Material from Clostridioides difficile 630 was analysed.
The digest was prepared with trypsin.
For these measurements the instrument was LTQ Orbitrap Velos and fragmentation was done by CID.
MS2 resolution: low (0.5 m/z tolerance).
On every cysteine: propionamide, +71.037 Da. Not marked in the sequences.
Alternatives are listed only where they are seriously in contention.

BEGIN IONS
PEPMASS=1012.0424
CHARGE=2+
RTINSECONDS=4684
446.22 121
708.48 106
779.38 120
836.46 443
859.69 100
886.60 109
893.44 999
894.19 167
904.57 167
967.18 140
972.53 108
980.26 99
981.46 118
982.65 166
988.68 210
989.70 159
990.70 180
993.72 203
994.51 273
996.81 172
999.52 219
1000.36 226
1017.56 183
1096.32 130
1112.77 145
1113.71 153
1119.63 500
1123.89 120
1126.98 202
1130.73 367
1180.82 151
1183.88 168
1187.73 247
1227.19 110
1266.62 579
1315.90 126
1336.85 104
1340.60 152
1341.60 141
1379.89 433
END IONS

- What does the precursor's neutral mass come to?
  2022.070 Da = 2 × (m/z − 1.00728).

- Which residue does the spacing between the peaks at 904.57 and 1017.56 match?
  The spacing comes out at 112.99. That corresponds to leucine or isoleucine (L/I), residue mass 113.08.

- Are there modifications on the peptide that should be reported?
  No modification to report.

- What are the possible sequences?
  IDTTNVLFILGGAFDGLEK - very high

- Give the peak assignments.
  893.44 [y9], 1266.62 [y12], 1119.63 [y11], 836.46 [y8], 1379.89 [y13], 1130.73 [b10], 1187.73 [b11], 999.52 [b9-H2O], 1017.56 [b9], 904.57 [b8], 1113.71 [b10-NH3], 1112.77 [b10-H2O], 1315.90 [b13], 446.22 [y4], 779.38 [y7], 886.60 [b8-H2O], 708.48 [y6]

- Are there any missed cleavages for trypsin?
  No, none.

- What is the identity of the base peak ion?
  Peak at m/z 893.44, assigned y9: the last 9 residues (GGAFDGLEK), charge 1+.

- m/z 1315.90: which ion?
  The m/z 1315.90 peak is b13, meaning the first 13 residues (IDTTNVLFILGGA), charge 1+.

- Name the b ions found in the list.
  b8, b9, b10, b11 and b13.